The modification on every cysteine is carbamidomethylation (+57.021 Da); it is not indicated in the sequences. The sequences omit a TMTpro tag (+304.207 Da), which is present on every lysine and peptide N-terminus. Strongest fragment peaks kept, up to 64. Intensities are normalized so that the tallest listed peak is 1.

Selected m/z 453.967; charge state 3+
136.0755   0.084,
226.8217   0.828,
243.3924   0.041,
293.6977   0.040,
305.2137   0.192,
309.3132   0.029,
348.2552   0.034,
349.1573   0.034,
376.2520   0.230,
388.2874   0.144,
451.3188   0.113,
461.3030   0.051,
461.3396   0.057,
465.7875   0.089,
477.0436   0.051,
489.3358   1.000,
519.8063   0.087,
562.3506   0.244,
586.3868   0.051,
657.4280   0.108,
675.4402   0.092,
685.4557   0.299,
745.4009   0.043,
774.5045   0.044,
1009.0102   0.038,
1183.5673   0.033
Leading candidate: ALPVLE[Dehydrated]K - 90%
PTMs: dehydration on E6
Molecular formula: C52[13C]14H112N10[15N]4O15
Share of listed intensity explained: 61%
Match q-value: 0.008
Peak annotations: 305.21: whole tag; 348.26: a1; 376.25: b1; 451.32: y1; 461.34: a2; 489.34: b2; 562.35: y2; 586.39: b3; 657.43: y3-H2O; 675.44: y3; 685.46: b4; 774.50: y4

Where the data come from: Enzyme used for proteolysis: trypsin. The spectra were recorded on Orbitrap Fusion Lumos.